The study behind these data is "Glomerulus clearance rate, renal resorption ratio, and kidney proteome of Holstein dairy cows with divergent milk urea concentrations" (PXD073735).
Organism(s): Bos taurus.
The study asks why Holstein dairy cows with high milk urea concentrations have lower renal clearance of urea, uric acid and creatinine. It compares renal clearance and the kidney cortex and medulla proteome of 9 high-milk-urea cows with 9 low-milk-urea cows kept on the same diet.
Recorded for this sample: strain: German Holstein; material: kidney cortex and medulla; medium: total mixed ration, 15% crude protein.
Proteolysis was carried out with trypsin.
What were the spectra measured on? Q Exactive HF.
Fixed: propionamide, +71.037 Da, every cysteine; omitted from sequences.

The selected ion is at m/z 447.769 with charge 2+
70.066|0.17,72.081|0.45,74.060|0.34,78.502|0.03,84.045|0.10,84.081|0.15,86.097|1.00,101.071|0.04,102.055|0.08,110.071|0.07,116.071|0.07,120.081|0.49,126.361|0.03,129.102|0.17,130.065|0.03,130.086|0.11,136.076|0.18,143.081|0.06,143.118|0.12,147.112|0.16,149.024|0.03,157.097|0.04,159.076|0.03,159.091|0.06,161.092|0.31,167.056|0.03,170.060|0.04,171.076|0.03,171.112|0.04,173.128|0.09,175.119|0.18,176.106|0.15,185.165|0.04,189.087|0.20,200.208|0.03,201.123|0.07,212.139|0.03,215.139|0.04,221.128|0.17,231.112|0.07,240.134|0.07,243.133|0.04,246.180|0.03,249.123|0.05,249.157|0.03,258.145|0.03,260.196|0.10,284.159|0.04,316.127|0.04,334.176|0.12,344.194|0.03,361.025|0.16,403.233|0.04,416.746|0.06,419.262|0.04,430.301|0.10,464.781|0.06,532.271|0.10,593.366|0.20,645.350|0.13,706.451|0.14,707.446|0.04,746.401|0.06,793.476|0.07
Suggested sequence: TSLYGLIK
Confidence in the match: very high, 99%
Runners-up: none
Modifications: none | Chemical formula: C42H71N9O12 | Calculated mass: 893.5222 Da | Share of listed intensity explained: 52% | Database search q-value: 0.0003 | Organism: Bos taurus | Precursor neutral mass: 893.523 Da
Peak annotations:
y1	147.112
y2	260.196
y4	430.301
y5	593.366
y6	706.451
y7	793.476
b2	189.087
y1-H2O	129.102
y1-NH3	130.086
b2-H2O	171.076
b3-H2O	284.159
a1	74.060
a2	161.092
internal-GL-CO	143.118
internal-GL	171.112
internal-SL-CO	173.128
internal-SL	201.123
internal-LYG	334.176
imm K-NH3	84.081
imm L/I	86.097
imm Y	136.076